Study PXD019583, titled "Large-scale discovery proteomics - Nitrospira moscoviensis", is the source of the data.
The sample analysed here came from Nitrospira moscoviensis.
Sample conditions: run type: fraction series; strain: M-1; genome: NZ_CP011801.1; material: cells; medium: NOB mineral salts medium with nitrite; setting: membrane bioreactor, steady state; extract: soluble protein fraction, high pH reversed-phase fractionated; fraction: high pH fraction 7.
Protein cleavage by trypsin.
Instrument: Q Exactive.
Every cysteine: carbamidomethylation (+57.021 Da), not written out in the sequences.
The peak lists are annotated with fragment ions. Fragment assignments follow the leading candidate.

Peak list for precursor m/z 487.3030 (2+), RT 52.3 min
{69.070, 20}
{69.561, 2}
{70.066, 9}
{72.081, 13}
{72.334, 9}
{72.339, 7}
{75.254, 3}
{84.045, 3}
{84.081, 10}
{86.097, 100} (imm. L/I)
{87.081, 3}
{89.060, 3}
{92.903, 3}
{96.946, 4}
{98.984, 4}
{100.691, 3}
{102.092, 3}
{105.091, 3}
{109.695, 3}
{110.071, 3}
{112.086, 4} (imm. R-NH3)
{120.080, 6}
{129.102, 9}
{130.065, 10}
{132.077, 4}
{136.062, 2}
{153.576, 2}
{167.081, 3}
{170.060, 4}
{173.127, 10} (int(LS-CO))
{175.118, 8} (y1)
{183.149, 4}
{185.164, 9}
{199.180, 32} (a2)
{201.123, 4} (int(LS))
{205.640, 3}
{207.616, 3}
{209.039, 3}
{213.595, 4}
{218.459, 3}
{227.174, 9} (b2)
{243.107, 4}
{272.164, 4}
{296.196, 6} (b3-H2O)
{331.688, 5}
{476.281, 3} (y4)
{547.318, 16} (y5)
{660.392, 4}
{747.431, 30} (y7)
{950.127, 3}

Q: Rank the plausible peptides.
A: {"LLSIALTSR": 0.99}

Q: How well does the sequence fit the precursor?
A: The m/z calculates to 487.3057, so the error is -5.5 ppm.

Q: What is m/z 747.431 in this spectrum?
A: The peak at m/z 747.431 is y7: the last 7 residues (SIALTSR), charge 1+.

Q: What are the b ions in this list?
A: b2.

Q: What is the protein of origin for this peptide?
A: DNA mismatch repair protein MutS (mutS, A0A0K2GIR2), residues 46 to 54.